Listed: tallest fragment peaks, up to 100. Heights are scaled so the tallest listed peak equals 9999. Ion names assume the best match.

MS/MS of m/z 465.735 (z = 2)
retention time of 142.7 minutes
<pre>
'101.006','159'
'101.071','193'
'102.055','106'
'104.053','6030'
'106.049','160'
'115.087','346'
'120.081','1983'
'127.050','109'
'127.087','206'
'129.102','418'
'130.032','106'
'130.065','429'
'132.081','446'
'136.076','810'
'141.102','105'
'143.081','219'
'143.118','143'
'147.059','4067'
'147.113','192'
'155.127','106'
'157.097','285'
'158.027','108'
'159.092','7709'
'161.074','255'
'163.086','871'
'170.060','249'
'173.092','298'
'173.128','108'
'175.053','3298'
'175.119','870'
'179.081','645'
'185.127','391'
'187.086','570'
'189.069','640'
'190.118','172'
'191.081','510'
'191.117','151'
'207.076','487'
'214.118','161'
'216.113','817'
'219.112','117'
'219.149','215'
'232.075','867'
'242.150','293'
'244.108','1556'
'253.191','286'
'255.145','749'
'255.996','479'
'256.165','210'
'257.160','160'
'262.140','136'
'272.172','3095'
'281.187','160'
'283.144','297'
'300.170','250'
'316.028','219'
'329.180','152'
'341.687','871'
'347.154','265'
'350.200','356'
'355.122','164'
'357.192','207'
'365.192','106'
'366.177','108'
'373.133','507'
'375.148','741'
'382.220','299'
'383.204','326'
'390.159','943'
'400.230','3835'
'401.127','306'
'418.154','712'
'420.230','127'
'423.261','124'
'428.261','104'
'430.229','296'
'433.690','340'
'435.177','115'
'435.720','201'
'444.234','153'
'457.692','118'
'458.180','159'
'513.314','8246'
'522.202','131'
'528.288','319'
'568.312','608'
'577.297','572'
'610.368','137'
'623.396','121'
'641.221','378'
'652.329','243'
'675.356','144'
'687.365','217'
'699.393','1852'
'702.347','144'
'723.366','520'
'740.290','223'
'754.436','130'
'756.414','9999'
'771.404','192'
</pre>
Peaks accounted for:
- y(1) +R, 175.119
- y(2) +P, 272.172
- y(3) +Q, 400.230
- y(4) +I, 513.314
- y(4)++, 257.160
- y(5) +W, 699.393
- y(5)++, 350.200
- y(6) +G, 756.414
- b(1) +[Carbamyl]-M, 175.053
- b(2) +G, 232.075
- b(3) +W, 418.154
- y(2)-NH3, 255.145
- y(3)-H2O, 382.220
- y(3)-NH3, 383.204
- y(5)-NH3++, 341.687
- a(1), 147.059
- a(3), 390.159
- internal GW-CO, 216.113
- internal IQ, 242.150
- internal GW, 244.108
- internal WI, 300.170
- internal GWI, 357.192
- Q immonium, 101.071
- M immonium, 104.053
- W immonium, 159.092
Best candidate: [Carbamyl]-MGWIQPR
Probability: 0.99
Mods: carbamylation on the N-terminus
Molecular formula: C41H63N13O10S
Calculated monoisotopic mass: 929.4542 Da
Matched intensity: 72%
Protein: Ribosome biogenesis protein BOP1 (BOP1, Q14137)
Observed mass: 929.455 Da
Order not fixed by the main ion series: none

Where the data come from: The sample was prepared from Homo sapiens. Sample details: material: cells; strain: 143B.TK- and its rho0 derivative (mixed); method: SILAC labelling, Q Exactive; silac mix: rho0 cells versus parental 143B.TK- cells. The sample was digested using trypsin. Fragmented by HCD.